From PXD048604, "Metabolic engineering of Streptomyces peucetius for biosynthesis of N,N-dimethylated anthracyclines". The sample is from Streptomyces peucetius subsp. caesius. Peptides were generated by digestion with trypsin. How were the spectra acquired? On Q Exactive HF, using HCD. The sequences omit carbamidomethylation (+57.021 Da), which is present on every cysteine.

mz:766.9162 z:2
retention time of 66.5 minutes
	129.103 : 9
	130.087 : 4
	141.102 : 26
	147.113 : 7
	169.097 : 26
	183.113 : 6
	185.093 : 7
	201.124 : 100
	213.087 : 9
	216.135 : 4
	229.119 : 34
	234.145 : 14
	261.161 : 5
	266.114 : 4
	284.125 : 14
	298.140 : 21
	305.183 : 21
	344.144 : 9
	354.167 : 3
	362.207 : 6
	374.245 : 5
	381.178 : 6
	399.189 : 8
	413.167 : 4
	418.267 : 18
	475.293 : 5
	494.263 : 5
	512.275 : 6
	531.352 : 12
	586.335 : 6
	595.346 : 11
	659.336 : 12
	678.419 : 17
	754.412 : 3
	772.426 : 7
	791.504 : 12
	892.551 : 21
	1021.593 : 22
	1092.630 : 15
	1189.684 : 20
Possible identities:
1. DLDPAETLFIIASK	99%
Mods: none
Monoisotopic mass: 1531.8134 Da
Explained intensity: 91%
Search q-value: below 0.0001
From protein: Glucose-6-phosphate isomerase (pgi, A0ABY6IHD2)
Organism: Streptomyces peucetius
Assigned peaks:
- y1-H2O, 129.103
- y1-NH3, 130.087
- internal PA-CO, 141.102
- y1, 147.113
- internal PA, 169.097
- internal DP-CO, 185.093
- a2, 201.124
- internal DP, 213.087
- y2-H2O, 216.135
- b2, 229.119
- y2, 234.145
- internal LF, 261.161
- internal DPA, 284.125
- internal PAE, 298.140
- y3, 305.183
- b3, 344.144
- internal TLF, 362.207
- internal LFI, 374.245
- internal PAET, 399.189
- internal DPAE, 413.167
- y4, 418.267
- internal TLFI, 475.293
- internal PAETL, 512.275
- y5, 531.352
- y11-H2O^2, 586.335
- y11^2, 595.346
- y6, 678.419
- y7, 791.504
- y8, 892.551
- y9, 1021.593
- y10, 1092.630
- y11, 1189.684